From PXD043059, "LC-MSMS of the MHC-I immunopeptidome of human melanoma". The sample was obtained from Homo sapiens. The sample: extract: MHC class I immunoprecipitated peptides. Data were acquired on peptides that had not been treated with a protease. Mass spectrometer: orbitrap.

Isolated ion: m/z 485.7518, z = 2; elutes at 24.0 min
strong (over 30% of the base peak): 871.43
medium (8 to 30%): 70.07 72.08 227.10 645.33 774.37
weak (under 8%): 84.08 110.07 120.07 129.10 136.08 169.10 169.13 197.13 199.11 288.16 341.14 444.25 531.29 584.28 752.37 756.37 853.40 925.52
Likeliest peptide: VPENSRPAT - 0.99
Modifications: none; Molecular formula: C40H67N13O15; Calculated monoisotopic mass: 969.4880 Da; Bonds covered: 7 of 8; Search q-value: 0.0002; Protein's organism: Homo sapiens
Assignments:
* 70.07 = immonium P
* 72.08 = immonium V
* 120.07 = y1
* 169.10 = int PA
* 169.13 = a2
* 197.13 = b2
* 199.11 = int PE-CO
* 227.10 = int PE
* 288.16 = y3
* 444.25 = y4
* 531.29 = y5
* 584.28 = int PENSR
* 645.33 = y6
* 756.37 = y7-H2O
* 774.37 = y7
* 871.43 = y8